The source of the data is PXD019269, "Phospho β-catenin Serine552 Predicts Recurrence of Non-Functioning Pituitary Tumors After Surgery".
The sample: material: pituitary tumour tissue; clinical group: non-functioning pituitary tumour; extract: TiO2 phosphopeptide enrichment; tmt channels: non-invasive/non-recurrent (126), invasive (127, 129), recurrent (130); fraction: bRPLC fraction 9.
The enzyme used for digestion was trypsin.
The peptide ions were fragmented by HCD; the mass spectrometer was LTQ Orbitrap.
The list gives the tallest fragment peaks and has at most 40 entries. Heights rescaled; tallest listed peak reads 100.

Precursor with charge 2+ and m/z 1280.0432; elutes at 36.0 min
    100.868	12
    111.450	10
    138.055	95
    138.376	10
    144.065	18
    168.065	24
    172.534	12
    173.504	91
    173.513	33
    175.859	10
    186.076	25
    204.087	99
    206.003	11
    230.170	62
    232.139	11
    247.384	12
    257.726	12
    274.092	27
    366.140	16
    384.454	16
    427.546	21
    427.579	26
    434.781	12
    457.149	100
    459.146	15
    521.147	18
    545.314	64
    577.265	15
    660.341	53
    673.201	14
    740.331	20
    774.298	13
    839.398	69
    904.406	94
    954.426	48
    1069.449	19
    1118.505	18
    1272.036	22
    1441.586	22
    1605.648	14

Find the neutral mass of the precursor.
2558.072 Da, the result of (m/z minus 1.00728) times 2.

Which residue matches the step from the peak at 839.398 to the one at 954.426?
The spacing comes out at 115.028. That corresponds to aspartate (D), residue mass 115.027.

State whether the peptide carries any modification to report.
Yes. Modification list: a TMT 6/10/11-plex tag on the N-terminus.

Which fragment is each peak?
y2 +GR (232.139) | y6 (577.265) | y7 +Y (740.331) | y8 +V (839.398) | y9 +D (954.426) | y10 +D (1069.449) | y13 +ENE (1441.586) | b3 +[TMT6plex]-SID (545.314) | b4 +D (660.341) | b6 +ED (904.406) | b8 +VD (1118.505) | b12 (1605.648) | cleaved tag (230.170)

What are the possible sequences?
[TMT6plex]-SIDDEDVDENEDDVYGNSSGR, firm, 99%

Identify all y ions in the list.
y2, y6, y7, y8, y9, y10 and y13.

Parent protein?
Putative protein SNX29P2 (SNX29P2, Q8IUI4), residues 191 to 211 (other genes whose proteins hold it: 1).

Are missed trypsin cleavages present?
Missed cleavages: none.

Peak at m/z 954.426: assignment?
m/z 954.426 is labelled y9, which refers to the last 9 residues (DVYGNSSGR), charge 1+.